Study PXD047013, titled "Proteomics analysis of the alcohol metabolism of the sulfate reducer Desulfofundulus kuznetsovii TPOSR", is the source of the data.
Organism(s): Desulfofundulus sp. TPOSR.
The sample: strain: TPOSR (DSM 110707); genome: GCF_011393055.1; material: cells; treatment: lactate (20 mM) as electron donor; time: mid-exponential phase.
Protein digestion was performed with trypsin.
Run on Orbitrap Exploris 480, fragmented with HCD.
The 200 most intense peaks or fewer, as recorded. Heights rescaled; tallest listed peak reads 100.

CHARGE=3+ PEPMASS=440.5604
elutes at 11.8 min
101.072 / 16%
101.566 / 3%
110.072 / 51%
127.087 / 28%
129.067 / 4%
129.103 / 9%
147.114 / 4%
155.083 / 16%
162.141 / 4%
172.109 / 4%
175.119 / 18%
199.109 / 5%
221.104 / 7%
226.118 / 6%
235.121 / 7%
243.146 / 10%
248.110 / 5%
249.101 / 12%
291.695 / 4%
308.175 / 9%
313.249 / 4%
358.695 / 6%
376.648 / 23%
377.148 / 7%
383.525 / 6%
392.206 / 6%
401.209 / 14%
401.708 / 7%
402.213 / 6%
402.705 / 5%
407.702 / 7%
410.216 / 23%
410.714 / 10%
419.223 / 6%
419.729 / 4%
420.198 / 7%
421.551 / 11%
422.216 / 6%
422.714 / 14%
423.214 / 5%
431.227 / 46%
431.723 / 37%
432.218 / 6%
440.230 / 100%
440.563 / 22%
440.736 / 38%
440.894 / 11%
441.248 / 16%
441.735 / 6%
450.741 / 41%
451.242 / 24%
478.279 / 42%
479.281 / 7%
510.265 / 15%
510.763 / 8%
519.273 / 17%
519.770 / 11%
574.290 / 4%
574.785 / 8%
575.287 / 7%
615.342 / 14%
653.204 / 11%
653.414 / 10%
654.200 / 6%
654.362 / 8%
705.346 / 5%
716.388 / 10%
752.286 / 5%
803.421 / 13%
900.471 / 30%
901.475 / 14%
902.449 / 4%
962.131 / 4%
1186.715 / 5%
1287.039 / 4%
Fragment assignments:
175.12: y_1
478.28: y_4
615.34: y_5
308.18: y_5²⁺
716.39: y_6
358.70: y_6²⁺
803.42: y_7
900.47: y_8
450.74: y_8²⁺
519.27: y_9²⁺
421.55: y_11³⁺
155.08: b_2
420.20: b_4
705.35: b_7
510.27: y_9-H2O²⁺
574.29: y_10-H2O²⁺
574.79: y_10-NH3²⁺
127.09: a_2
392.21: a_4
440.56: prec³⁺
226.12: internal PQ
235.12: internal HP
101.07: immonium Q
110.07: immonium H
440.89: prec³⁺ iso1
451.24: y_8²⁺ iso1
479.28: y_4 iso1
510.76: y_9-H2O²⁺ iso1
519.77: y_9²⁺ iso1
575.29: y_10-NH3²⁺ iso1
901.48: y_8 iso1
Best candidate: GPQHPSTHGVFR
Reliability: 99%
Mods: none
Molecular formula: C58H86N20O16
Error: +4.8 ppm
Bonds covered: 9 of 11
Precursor neutral mass: 1318.659 Da